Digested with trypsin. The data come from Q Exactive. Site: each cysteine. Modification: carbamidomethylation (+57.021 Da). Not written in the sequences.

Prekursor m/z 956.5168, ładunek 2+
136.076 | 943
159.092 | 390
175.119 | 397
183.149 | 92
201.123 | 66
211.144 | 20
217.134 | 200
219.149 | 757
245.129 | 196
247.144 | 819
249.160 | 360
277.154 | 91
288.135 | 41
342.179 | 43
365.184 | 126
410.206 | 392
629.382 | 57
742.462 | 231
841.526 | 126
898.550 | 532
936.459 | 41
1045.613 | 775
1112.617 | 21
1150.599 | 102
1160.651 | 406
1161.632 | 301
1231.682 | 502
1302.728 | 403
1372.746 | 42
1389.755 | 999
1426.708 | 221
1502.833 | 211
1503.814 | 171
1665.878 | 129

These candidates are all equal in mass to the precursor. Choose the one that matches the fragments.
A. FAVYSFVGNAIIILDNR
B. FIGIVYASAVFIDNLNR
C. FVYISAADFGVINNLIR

C: FVYISAADFGVINNLIR. Matched b and y fragment ions: 1 for A, 1 for B and 14 for C.

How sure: 99%
Interpreted peaks:
136.08 → imm Y
175.12 → y1
201.12 → IS internal
219.15 → a2
247.14 → b2
249.16 → YI-CO internal
277.15 → YI internal
342.18 → INN internal
410.21 → b3
629.38 → y5
742.46 → y6
841.53 → y7
898.55 → y8
1045.61 → y9
1160.65 → y10
1231.68 → y11
1302.73 → y12
1372.75 → y13-NH3
1389.76 → y13
1502.83 → y14
1665.88 → y15